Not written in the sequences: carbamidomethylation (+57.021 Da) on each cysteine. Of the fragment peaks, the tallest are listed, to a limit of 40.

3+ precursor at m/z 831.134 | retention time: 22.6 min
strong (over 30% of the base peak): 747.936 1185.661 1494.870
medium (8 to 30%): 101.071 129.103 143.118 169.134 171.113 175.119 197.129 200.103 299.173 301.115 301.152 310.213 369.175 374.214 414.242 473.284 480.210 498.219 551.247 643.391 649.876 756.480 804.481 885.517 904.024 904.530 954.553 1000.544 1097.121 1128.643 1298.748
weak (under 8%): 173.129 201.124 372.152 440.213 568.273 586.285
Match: VAQGDLTAQIPVLGKDELGIVAQR
Probability correct: 0.99
Chemical formula: C109H187N31O35; Share of listed intensity explained: 86%; Backbone bonds with an ion: 16 of 23; Protein match: Methyl-accepting chemotaxis protein (VC_1248, Q9KSK8); Species: Vibrio cholerae; Neutral mass: 2490.380 Da
Marked peaks: {"101.07": "imm. Q", "143.12": "a2", "169.13": "internal-PV-28", "171.11": "b2", "175.12": "y1", "197.13": "internal-PV", "200.10": "internal-AQ", "299.17": "b3", "301.12": "internal-QGD", "301.15": "internal-TAQ", "310.21": "internal-IPV", "372.15": "internal-AQGD", "374.21": "y3", "473.28": "y4", "643.39": "y6", "649.88": "y12^2", "747.94": "y14^2", "756.48": "y7", "804.48": "y15^2", "885.52": "y8", "904.02": "y17^2", "904.53": "y17^2 iso1", "954.55": "y18^2", "1000.54": "y9", "1097.12": "y21^2", "1128.64": "y10", "1185.66": "y11", "1298.75": "y12", "1494.87": "y14"}

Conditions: The specimen is from Vibrio cholerae O1 biovar El Tor str. N16961. Proteins were subjected to digestion with trypsin. Instrument used: Orbitrap Fusion Lumos.